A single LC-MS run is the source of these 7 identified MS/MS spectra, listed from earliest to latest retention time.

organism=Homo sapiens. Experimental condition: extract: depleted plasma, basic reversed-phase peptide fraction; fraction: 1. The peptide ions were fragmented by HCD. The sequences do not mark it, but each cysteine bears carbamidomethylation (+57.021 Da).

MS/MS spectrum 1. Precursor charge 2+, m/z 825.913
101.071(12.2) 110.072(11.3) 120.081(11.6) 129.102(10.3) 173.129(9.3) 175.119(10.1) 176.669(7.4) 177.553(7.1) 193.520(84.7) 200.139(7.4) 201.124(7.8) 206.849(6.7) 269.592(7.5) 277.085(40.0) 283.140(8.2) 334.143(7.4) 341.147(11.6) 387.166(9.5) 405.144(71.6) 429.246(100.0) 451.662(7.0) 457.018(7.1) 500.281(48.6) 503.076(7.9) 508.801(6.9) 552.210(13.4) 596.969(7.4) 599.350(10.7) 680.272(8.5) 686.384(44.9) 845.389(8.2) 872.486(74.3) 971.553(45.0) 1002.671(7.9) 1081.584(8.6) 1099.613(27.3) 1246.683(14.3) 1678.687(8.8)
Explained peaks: 101.07 = immonium Q | 120.08 = immonium F | 129.10 = y1-H2O | 200.14 = y2-H2O | 201.12 = y2-NH3 | 277.09 = b2 | 283.14 = int. APN | 341.15 = b3-CH4SO | 405.14 = b3 | 429.25 = y4 | 500.28 = y5 | 552.21 = b4 | 599.35 = y6 | 680.27 = b5 | 686.38 = y7 | 872.49 = y9 | 971.55 = y10 | 1099.61 = y11 | 1246.68 = y12
Proposed sequence: M[Oxidation]EQFQVSVSVAPNAK, probability 99%
PTMs: oxidation on M1
Protein: Inter-alpha-trypsin inhibitor heavy chain H4 (ITIH4, Q14624)
Precursor neutral mass: 1649.811 Da

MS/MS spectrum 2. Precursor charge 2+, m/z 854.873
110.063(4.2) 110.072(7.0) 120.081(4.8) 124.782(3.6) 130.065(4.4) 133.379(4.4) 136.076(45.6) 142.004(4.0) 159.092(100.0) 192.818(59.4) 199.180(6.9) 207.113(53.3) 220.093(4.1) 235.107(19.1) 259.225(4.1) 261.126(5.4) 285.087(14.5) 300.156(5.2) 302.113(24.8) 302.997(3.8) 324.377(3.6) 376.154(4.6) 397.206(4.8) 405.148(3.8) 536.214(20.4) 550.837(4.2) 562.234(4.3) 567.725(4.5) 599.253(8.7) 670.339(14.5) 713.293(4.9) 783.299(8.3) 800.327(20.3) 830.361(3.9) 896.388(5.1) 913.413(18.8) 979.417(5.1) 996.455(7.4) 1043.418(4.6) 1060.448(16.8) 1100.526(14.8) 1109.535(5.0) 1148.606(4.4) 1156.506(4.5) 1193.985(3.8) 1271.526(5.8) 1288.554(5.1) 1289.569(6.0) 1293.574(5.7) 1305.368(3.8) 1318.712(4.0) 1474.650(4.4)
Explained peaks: 110.07 = immonium H | 136.08 = immonium Y | 159.09 = immonium W | 207.11 = a2 | 220.09 = y2 | 235.11 = b2 | 261.13 = int. IM[Oxidation] | 302.11 = int. WD | 376.15 = int. DIM[Oxidation] | 536.21 = b4 | 562.23 = int. WDIM[Oxidation] | 599.25 = y5 | 713.29 = y6 | 783.30 = y7-NH3 | 800.33 = y7 | 896.39 = y8-NH3 | 913.41 = y8 | 996.46 = b8 | 1043.42 = y9-NH3 | 1060.45 = y9 | 1109.54 = y10-CH4SO | 1156.51 = y10-NH3 | 1271.53 = y11-NH3 | 1288.55 = y11 | 1474.65 = y12
Proposed sequence: AYWDIM[Oxidation]ISNHQNSN, probability 99%
PTMs: oxidation on M6
Protein: Serum amyloid A-4 protein (SAA4, P35542)
Precursor neutral mass: 1707.731 Da

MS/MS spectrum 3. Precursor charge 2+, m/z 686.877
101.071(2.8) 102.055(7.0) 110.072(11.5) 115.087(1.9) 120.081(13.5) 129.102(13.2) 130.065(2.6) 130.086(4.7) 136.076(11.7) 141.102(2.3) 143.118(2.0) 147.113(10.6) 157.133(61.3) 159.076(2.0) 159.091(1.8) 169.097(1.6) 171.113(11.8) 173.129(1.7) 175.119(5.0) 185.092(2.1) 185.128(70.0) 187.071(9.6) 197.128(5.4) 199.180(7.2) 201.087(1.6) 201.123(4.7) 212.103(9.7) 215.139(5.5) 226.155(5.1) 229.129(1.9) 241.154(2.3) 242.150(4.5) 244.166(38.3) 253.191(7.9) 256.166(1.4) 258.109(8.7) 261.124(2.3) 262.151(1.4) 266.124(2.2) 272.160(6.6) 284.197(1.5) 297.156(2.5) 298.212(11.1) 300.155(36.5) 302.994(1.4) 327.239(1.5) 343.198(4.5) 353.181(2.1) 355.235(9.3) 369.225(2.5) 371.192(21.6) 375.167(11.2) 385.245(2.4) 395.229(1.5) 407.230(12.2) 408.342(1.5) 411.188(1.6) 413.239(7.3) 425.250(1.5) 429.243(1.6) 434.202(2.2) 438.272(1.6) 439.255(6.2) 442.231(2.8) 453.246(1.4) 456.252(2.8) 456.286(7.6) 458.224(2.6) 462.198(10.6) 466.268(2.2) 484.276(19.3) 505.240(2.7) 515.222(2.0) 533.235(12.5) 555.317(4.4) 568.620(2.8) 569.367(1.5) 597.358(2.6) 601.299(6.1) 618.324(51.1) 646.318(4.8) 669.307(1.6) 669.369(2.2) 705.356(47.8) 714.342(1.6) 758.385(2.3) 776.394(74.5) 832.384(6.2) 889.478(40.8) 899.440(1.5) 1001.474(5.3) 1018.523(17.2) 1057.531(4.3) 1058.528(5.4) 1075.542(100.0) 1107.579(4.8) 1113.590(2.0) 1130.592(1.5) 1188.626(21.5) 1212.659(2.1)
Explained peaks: 102.06 = immonium E | 129.10 = y1-H2O | 130.09 = y1-NH3 | 136.08 = immonium Y | 143.12 = int. IG-CO | 147.11 = y1 | 157.13 = a2 | 159.08 = int. AS | 171.11 = int. IG | 185.09 = int. SP | 185.13 = b2 | 187.07 = int. GE | 212.10 = int. PN | 226.16 = y2-H2O | 244.17 = y2 | 261.12 = int. YP | 272.16 = int. IAS | 284.20 = int. LIG | 298.21 = b3 | 300.16 = int. IGE | 327.24 = a4 | 353.18 = y6++ | 355.24 = b4 | 371.19 = int. GEIA | 375.17 = int. PNY | 407.23 = y3 | 413.24 = int. LIGE | 462.20 = int. SPNY | 466.27 = b5-H2O | 484.28 = b5 | 569.37 = a6 | 597.36 = b6 | 601.30 = y5-NH3 | 618.32 = y5 | 705.36 = y6 | 758.39 = y7-H2O | 776.39 = y7 | 889.48 = y8 | 1018.52 = y9 | 1057.53 = y10-H2O | 1058.53 = y10-H2O isotope | 1075.54 = y10 | 1188.63 = y11
Proposed sequence: ALIGEIASPNYPK, probability 99%
PTMs: none
Protein: Complement C1s subcomponent (C1S, P09871)
Precursor neutral mass: 1371.739 Da

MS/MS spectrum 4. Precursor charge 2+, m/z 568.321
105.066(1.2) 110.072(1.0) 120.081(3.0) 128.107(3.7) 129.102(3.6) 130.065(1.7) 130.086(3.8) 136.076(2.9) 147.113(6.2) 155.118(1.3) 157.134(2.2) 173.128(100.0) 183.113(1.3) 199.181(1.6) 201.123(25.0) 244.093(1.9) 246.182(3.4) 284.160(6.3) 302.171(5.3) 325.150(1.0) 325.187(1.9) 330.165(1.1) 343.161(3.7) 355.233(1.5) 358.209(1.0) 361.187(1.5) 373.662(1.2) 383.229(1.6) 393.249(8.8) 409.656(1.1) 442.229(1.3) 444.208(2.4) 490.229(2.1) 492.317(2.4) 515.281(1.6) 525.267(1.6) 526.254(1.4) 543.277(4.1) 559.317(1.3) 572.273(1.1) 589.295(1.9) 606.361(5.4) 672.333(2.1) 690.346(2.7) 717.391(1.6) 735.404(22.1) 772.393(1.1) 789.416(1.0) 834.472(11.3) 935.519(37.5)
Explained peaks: 120.08 = immonium F | 129.10 = y1-H2O | 130.09 = y1-NH3 | 147.11 = y1 | 173.13 = a2 | 183.11 = b2-H2O | 201.12 = b2 | 244.09 = int. EN | 246.18 = y2 | 284.16 = b3-H2O | 302.17 = b3 | 325.15 = int. VEN-H2O | 330.17 = int. TVE | 343.16 = int. VEN | 361.19 = int. NVF | 383.23 = b4-H2O | 393.25 = y3 | 442.23 = int. VENV | 444.21 = int. TVEN | 490.23 = int. ENVF | 492.32 = y4 | 559.32 = precursor-H2O++ | 606.36 = y5 | 717.39 = y6-H2O | 735.40 = y6 | 834.47 = y7 | 935.52 = y8
Proposed sequence: SITVENVFVK, probability 99%
PTMs: none
Protein: Complement C5 (C5, P01031)
Precursor neutral mass: 1134.627 Da

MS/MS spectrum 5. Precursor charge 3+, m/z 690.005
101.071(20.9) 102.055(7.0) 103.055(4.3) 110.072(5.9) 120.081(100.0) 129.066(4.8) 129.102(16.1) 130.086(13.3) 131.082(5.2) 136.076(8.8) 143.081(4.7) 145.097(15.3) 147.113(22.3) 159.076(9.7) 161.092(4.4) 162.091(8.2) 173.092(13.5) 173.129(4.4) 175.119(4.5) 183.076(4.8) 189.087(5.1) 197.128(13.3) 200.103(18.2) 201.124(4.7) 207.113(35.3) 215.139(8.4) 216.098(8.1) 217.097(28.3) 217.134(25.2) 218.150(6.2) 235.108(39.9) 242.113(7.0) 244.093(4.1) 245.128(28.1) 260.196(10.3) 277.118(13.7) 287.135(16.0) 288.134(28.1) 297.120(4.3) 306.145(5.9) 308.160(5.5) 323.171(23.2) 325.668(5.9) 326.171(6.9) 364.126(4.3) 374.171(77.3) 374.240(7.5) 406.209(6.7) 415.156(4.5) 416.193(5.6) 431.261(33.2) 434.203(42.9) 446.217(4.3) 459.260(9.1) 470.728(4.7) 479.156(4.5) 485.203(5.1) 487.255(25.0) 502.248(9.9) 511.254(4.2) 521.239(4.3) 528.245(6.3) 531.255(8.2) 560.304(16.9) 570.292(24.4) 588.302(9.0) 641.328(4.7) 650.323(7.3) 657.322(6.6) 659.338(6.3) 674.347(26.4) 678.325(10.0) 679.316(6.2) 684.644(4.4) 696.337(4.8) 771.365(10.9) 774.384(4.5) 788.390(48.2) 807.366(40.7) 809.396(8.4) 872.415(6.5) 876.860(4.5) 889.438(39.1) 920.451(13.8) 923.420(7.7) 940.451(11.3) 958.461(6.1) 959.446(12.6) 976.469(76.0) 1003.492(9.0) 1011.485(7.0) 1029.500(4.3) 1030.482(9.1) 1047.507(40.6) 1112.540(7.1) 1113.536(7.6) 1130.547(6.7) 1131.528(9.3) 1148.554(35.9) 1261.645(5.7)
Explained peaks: 101.07 = immonium Q | 102.06 = immonium E | 120.08 = immonium F | 129.10 = y1-H2O | 130.09 = y1-NH3 | 131.08 = int. SA-CO | 145.10 = int. TA-CO | 147.11 = y1 | 159.08 = int. SA | 161.09 = int. ST-CO | 173.09 = int. TA | 189.09 = int. ST | 197.13 = int. IT-H2O | 200.10 = int. AQ | 207.11 = a2 | 215.14 = int. IT | 216.10 = int. TN | 217.10 = b2-H2O | 217.13 = int. PF-CO | 235.11 = b2 | 244.09 = int. NE | 245.13 = int. PF | 260.20 = y2 | 277.12 = int. FE | 287.14 = int. SAQ | 288.13 = b3-H2O | 306.15 = b3 | 374.17 = int. PFE | 374.24 = y3 | 406.21 = a4 | 415.16 = int. NNEG | 416.19 = b4-H2O | 431.26 = y4 | 434.20 = b4 | 487.26 = int. PFEI | 531.26 = b5 | 560.30 = y5 | 588.30 = int. PFEIT | 657.32 = y6-NH3 | 659.34 = int. PFEITA | 674.35 = y6 | 678.33 = b6 | 771.37 = y7-NH3 | 788.39 = y7 | 807.37 = b7 | 809.40 = y15-NH3++ | 872.42 = y8-NH3 | 889.44 = y8 | 920.45 = b8 | 958.46 = y9-H2O | 959.45 = y9-NH3 | 976.47 = y9 | 1003.49 = b9-H2O | 1029.50 = y10-H2O | 1030.48 = y10-NH3 | 1047.51 = y10 | 1130.55 = y11-H2O | 1131.53 = y11-NH3 | 1148.55 = y11 | 1261.65 = y12
Proposed sequence: FSAQPFEITASTNNEGNLK, probability 99%
PTMs: none
Protein: Apolipoprotein B-100 (APOB, P04114)
Precursor neutral mass: 2066.993 Da

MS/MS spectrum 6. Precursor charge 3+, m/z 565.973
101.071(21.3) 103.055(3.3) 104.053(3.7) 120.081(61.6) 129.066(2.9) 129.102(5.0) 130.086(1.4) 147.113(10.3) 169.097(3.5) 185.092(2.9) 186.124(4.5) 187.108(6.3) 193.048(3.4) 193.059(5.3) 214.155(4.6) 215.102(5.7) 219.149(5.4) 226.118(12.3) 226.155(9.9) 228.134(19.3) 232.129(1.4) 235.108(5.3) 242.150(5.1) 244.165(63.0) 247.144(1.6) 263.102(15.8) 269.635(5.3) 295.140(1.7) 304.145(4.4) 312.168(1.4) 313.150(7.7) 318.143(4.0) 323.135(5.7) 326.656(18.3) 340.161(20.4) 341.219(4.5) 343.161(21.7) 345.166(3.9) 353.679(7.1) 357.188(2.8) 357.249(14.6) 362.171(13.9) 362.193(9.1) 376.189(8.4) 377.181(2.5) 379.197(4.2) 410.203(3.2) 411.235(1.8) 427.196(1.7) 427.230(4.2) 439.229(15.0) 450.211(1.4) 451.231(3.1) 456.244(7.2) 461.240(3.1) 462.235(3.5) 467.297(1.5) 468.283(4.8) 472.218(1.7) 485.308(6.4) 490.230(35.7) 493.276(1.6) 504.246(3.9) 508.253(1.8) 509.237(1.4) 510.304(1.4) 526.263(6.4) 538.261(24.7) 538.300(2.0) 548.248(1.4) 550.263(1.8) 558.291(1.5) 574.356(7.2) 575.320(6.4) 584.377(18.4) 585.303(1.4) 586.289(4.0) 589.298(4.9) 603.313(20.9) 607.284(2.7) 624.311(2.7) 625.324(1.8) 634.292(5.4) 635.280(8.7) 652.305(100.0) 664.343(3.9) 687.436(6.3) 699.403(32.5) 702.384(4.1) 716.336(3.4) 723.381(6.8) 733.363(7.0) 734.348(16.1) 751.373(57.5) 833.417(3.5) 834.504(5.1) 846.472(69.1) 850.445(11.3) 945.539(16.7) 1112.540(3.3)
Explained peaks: 101.07 = immonium Q | 120.08 = immonium F | 129.10 = y1-H2O | 130.09 = y1-NH3 | 147.11 = y1 | 185.09 = b2 | 187.11 = int. DV-CO | 214.16 = int. QI-CO | 215.10 = int. DV | 219.15 = int. VF-CO | 226.12 = int. PQ | 226.16 = y2-H2O | 228.13 = int. VQ | 235.11 = int. FD-CO | 242.15 = int. QI | 244.17 = y2 | 247.14 = int. VF | 263.10 = int. FD | 295.14 = b3-H2O | 313.15 = b3 | 340.16 = int. PQN | 341.22 = int. VQI | 343.16 = int. DVQ | 357.25 = y3 | 362.17 = int. VFD | 410.20 = b4 | 439.23 = int. PQNV | 451.23 = int. PQPQ | 456.24 = int. DVQI | 461.24 = int. VVFD | 467.30 = y4-H2O | 468.28 = y4-NH3 | 485.31 = y4 | 490.23 = int. FDVQ | 538.26 = b5 | 538.30 = int. PQNVV | 584.38 = y5 | 624.31 = a6 | 634.29 = b6-H2O | 635.28 = b6-NH3 | 652.31 = b6 | 664.34 = int. PQPQNV | 699.40 = y6 | 723.38 = a7 | 733.36 = b7-H2O | 734.35 = b7-NH3 | 751.37 = b7 | 833.42 = b8-NH3 | 846.47 = y7 | 850.45 = b8 | 945.54 = y8 | 1112.54 = b10
Proposed sequence: SPQPQNVVFDVQIPK, probability 98%
PTMs: none
Protein: Inter-alpha-trypsin inhibitor heavy chain H2 (ITIH2, P19823)
Precursor neutral mass: 1694.897 Da

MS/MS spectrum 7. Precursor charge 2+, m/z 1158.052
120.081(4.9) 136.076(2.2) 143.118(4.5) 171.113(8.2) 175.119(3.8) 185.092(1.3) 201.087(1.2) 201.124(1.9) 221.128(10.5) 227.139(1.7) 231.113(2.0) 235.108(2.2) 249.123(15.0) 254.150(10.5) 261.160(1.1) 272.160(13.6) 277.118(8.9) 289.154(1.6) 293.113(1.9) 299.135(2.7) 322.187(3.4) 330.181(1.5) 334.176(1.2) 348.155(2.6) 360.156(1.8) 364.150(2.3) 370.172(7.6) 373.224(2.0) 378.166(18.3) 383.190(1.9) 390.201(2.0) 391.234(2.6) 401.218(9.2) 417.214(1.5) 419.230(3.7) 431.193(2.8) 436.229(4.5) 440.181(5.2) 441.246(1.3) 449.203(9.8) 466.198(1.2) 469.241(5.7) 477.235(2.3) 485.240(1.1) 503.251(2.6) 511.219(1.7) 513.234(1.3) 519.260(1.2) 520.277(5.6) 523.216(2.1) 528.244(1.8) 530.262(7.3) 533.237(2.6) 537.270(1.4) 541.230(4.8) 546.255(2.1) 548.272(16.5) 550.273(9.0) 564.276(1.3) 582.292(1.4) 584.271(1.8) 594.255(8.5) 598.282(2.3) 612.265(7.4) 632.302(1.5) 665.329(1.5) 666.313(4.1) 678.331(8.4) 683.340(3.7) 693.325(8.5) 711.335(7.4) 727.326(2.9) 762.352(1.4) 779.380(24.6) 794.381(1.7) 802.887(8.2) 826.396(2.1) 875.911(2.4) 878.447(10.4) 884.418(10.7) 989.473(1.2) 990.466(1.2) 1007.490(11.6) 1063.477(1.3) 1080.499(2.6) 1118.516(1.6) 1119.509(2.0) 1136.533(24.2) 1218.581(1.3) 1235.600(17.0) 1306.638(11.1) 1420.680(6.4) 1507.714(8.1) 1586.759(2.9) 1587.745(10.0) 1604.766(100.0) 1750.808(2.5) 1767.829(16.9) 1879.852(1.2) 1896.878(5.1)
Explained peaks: 120.08 = immonium F | 136.08 = immonium Y | 143.12 = a2 | 171.11 = b2 | 175.12 = y1 | 185.09 = int. PS | 201.12 = int. VT | 221.13 = int. TF-CO | 231.11 = int. TF-H2O | 249.12 = int. TF | 254.15 = b3-H2O | 272.16 = b3 | 277.12 = int. FE | 293.11 = int. EY | 299.14 = int. PSN | 322.19 = y2 | 348.16 = int. YPS | 360.16 = int. TFE-H2O | 370.17 = int. PSNA | 378.17 = int. TFE | 391.23 = a4 | 401.22 = b4-H2O | 419.23 = b4 | 436.23 = y3 | 440.18 = int. FEY | 469.24 = int. PSNAV | 477.24 = int. VTFE | 520.28 = a5 | 530.26 = b5-H2O | 541.23 = int. TFEY | 548.27 = b5 | 550.27 = y4 | 598.28 = int. PSNAVE | 678.33 = y5 | 683.34 = a6 | 693.33 = b6-H2O | 711.34 = b6 | 762.35 = y6-NH3 | 779.38 = y6 | 794.38 = y14-NH3++ | 802.89 = y14++ | 875.91 = y15-NH3++ | 878.45 = y7 | 884.42 = y15++ | 989.47 = y8-H2O | 990.47 = y8-NH3 | 1007.49 = y8 | 1063.48 = b10-NH3 | 1080.50 = b10 | 1118.52 = y9-H2O | 1119.51 = y9-NH3 | 1136.53 = y9 | 1218.58 = y10-NH3 | 1235.60 = y10 | 1306.64 = y11 | 1420.68 = y12 | 1507.71 = y13 | 1586.76 = y14-H2O | 1587.75 = y14-NH3 | 1604.77 = y14 | 1750.81 = y15-NH3 | 1767.83 = y15 | 1896.88 = y16
Proposed sequence: AVTFEYPSNAVEEVTQNNFR, probability 99%
PTMs: none
Protein: Inter-alpha-trypsin inhibitor heavy chain H4 (ITIH4, Q14624)
Precursor neutral mass: 2314.089 Da